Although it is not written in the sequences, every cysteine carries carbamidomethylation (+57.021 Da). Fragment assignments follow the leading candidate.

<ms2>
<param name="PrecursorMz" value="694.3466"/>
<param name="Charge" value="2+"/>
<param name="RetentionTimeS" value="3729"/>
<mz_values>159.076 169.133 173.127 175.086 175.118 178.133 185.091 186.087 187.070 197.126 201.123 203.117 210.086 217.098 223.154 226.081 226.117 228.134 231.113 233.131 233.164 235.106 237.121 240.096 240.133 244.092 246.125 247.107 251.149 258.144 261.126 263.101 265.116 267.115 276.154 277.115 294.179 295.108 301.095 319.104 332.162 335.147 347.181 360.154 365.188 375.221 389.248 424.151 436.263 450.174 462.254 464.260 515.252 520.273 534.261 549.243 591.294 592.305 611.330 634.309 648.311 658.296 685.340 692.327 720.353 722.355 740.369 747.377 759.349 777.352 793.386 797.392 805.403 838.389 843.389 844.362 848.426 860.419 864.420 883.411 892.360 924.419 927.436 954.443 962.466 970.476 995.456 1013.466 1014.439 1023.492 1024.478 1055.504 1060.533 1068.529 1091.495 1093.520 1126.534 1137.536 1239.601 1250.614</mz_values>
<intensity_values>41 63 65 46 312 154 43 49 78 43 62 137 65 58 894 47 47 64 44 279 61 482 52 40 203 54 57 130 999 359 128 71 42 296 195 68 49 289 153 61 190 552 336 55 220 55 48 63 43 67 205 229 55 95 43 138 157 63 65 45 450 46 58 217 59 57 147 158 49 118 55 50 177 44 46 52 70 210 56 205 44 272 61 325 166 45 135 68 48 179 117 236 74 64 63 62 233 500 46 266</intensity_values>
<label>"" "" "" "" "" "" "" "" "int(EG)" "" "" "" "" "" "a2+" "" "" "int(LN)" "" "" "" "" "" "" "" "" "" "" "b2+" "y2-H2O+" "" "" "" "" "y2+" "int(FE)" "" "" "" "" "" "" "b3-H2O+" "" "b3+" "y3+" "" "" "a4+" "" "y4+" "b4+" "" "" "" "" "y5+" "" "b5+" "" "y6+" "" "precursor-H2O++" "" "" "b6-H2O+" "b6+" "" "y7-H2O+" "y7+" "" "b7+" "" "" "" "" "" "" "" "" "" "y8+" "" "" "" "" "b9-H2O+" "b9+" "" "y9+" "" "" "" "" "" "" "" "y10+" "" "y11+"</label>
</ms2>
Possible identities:
#1 HLNVFEGESVEK, firm
Calculated mass: 1386.6779 Da
Error: +0.5 ppm
Share of listed intensity explained: 44%
Measured neutral mass: 1386.679 Da
Looks chimeric with: ASCIAYETVTDR (2+), giving 159.076 = b2+ | 175.118 = y1+ | 319.104 = b3+ | 720.353 = y6+ | 883.411 = y7+ | 954.443 = y8+

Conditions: The peptides result from digestion with trypsin. Acquisition details: instrument Q Exactive, fragmentation HCD.